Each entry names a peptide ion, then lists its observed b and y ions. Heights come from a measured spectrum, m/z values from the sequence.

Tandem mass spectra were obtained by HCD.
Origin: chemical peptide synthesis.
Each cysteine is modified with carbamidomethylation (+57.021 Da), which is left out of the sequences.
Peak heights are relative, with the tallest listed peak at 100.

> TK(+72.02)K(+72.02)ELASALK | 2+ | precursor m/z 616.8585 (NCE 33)
147.113	18 "y1"
260.197	9 "y2"
302.171	33 "b2"
331.234	7 "y3"
372.711	1 "b5^2+"
408.229	1 "b6^2+"
418.266	16 "y4"
451.745	1 "b7^2+"
466.277	4 "y8^2+"
489.303	16 "y5"
502.287	12 "b3"
566.335	17 "y9^2+"
602.387	18 "y6"
631.330	5 "b4"
731.430	43 "y7"
744.414	2 "b5"
815.451	2 "b6"
902.483	1 "b7"
931.546	100 "y8"
973.520	1 "b8"
1086.604	1 "b9"
1131.662	4 "y9"

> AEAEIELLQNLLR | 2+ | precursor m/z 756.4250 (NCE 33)
175.119	24 "y1"
201.087	87 "b2"
272.124	35 "b3"
288.203	12 "y2"
401.167	30 "b4"
401.287	7 "y3"
514.251	8 "b5"
515.330	20 "y4"
643.293	6 "b6"
643.389	44 "y5"
756.377	4 "b7"
756.473	57 "y6"
869.557	54 "y7"
998.599	100 "y8"
1111.683	54 "y9"
1240.726	18 "y10"
1311.763	18 "y11"

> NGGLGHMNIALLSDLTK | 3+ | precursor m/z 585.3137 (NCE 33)
147.113	30 "y1"
172.072	33 "b2"
229.093	19 "b3"
248.160	36 "y2"
361.245	21 "y3"
391.174	9 "b8^2+"
447.716	7 "b9^2+"
476.271	17 "y4"
536.258	6 "b6"
563.304	86 "y5"
667.298	10 "b7"
676.388	100 "y6"
678.371	6 "y12^2+"
706.882	8 "y13^2+"
781.341	56 "b8"
789.472	92 "y7"
820.445	12 "y16^2+"
860.509	54 "y8"
894.425	11 "b9"
965.462	24 "b10"
973.593	7 "y9"
1078.546	6 "b11"
1087.636	9 "y10"
1218.676	15 "y11"

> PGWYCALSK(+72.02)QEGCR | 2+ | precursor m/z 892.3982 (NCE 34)
155.081	35 "b2"
175.119	51 "y1"
341.161	100 "b3"
392.171	6 "y3"
504.224	37 "b4"

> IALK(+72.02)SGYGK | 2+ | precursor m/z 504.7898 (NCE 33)
147.113	10 "y1"
185.128	62 "b2"
204.134	19 "y2"
256.129	13 "y5^2+"
298.213	3 "b3"
356.187	7 "y6^2+"
367.198	13 "y3"
412.729	25 "y7^2+"
424.219	26 "y4"
448.248	5 "y8^2+"
498.329	1 "b4"
511.251	96 "y5"
711.367	81 "y6"
805.445	13 "b7"
824.451	100 "y7"
895.488	89 "y8"

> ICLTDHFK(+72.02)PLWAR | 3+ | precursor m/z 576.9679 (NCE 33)
175.119	17 "y1"
246.156	9 "y2"
321.690	2 "y5^2+"
432.235	13 "y3"
545.319	7 "y4"
563.811	34 "y8^2+"
621.325	11 "y9^2+"
642.372	100 "y5"
671.849	21 "y10^2+"
728.391	47 "y11^2+"
740.340	2 "b6"
842.488	46 "y6"
989.557	57 "y7"
1126.616	16 "y8"
1241.643	11 "y9"
1342.690	12 "y10"

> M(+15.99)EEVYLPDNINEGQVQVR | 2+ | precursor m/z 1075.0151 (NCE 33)
175.119	8 "y1"
277.085	24 "b2"
402.246	5 "y3"
406.128	42 "b3"
501.314	3 "y4"
505.196	24 "b4"
668.260	8 "b5"
686.394	12 "y6"
781.344	3 "b6"
815.437	4 "y7"
929.480	8 "y8"
1156.607	17 "y10"
1271.634	4 "y11"
1368.687	100 "y12"
1481.771	18 "y13"
1644.834	14 "y14"
1743.902	4 "y15"

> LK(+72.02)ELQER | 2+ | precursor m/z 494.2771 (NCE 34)
175.119	100 "y1"
304.162	8 "y2"
314.207	3 "b2"
432.220	10 "y3"
443.250	15 "b3"
545.304	1 "y4"
556.334	2 "b4"
674.347	28 "y5"
874.463	2 "y6"

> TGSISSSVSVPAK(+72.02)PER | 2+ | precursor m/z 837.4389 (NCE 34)
159.076	8 "b2"
175.119	23 "y1"
246.108	18 "b3"
401.214	17 "y3"
446.225	4 "b5"
601.330	4 "y4"
769.420	100 "y6"
868.489	14 "y7"
955.521	65 "y8"
1054.589	18 "y9"
1141.621	26 "y10"
1228.653	27 "y11"
1315.685	34 "y12"

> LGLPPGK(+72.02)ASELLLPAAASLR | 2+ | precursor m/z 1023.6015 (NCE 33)
171.113	3 "b2"
175.119	7 "y1"
284.197	3 "b3"
288.203	1 "y2"
375.235	2 "y3"
381.250	2 "b4"
446.272	2 "y4"
517.309	1 "y5"
588.346	2 "y6"
685.399	26 "y7"
735.440	3 "b7"
798.483	12 "y8"
806.477	1 "b8"
833.480	6 "y16^2+"
882.007	100 "y17^2+"
911.567	7 "y9"
938.549	1 "y18^2+"
1024.651	6 "y10"
1153.694	4 "y11"
1240.726	13 "y12"
1311.763	17 "y13"
1511.879	2 "y14"
1568.901	3 "y15"
1665.953	16 "y16"
1763.006	2 "y17"